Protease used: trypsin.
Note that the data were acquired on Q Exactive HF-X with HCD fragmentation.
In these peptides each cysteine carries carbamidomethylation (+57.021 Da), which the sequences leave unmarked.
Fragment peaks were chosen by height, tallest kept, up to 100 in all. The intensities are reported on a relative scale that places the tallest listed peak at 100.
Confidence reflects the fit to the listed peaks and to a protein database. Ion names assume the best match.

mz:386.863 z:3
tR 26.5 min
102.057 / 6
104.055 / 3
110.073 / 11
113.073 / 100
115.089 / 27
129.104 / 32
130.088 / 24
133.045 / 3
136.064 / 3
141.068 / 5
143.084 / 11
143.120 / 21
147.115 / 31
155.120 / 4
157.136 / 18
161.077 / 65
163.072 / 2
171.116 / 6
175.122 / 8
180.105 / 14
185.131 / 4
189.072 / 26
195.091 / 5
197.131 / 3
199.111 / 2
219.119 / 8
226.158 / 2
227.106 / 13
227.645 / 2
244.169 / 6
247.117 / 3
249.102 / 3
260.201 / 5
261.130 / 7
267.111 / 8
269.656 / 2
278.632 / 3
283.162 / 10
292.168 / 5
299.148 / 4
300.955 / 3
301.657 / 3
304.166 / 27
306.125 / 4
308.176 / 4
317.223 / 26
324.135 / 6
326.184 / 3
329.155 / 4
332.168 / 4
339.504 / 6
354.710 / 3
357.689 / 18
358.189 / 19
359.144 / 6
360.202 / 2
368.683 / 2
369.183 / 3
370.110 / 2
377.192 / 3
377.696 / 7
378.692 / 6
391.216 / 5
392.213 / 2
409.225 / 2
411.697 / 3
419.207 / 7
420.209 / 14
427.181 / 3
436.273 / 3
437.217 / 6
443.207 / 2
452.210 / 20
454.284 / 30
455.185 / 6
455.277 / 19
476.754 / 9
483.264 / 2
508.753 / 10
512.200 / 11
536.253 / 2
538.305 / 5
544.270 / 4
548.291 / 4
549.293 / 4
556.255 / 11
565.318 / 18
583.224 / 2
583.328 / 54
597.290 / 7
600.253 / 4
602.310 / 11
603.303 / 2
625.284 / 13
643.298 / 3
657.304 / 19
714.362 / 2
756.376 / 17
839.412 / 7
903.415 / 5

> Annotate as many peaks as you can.
y1: 175.122
y2: 304.166
y4: 556.255
y4 2+: 278.632
y5: 657.304
y5 2+: 329.155
y6: 756.376
y6 2+: 378.692
y7: 903.415
y7 2+: 452.210
y8 2+: 508.753
y8 3+: 339.504
y9 2+: 544.270
b2: 143.084
y7-CH4SO: 839.412
y7-CH4SO 2+: 420.209
y7-H2O 2+: 443.207
y8-CH4SO 2+: 476.754
b8-H2O 2+: 419.207
a2: 115.089
imm. E: 102.057
imm. M: 104.055
imm. H: 110.073

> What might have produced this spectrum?
* AAIM[Oxidation]VTHDER (very high, 99%)